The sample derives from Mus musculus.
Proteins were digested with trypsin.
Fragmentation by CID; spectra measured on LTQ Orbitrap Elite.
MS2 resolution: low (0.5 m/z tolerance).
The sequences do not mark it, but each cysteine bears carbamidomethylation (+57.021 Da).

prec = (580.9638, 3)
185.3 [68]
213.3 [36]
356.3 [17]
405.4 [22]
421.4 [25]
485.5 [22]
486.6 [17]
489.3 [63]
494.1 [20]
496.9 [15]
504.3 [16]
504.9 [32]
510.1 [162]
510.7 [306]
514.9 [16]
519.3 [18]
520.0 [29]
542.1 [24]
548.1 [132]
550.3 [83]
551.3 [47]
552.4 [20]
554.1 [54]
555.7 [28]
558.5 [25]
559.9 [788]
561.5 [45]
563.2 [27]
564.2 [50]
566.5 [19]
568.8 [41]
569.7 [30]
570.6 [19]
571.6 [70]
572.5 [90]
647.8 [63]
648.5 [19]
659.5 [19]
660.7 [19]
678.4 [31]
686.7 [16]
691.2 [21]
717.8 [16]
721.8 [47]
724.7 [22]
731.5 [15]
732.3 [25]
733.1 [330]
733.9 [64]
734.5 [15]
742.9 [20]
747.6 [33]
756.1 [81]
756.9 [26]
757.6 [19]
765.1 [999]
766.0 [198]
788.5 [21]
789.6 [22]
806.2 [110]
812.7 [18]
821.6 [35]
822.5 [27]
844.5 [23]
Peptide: VISM(+15.99)EKGGNMKEVFR
Match confidence: 98%
Mods: oxidation on M4; Chemical formula: C74H125N21O23S2; Precursor error: -0.2 ppm; Explained intensity: 36%; Precursor neutral mass: 1739.870 Da; Order taken from the database: S3-M4, E5-M10, V13-R15
Marked peaks: y13^2 = 765.1; y9-H2O^2 or y13^3 = 510.1; y14^3 = 548.1; y4 = 550.3; y13-H2O^2 = 756.1; a2 = 185.3; y11^2 = 647.8; b2 = 213.3; y14^2 = 821.6; y5 = 678.4; y3 = 421.4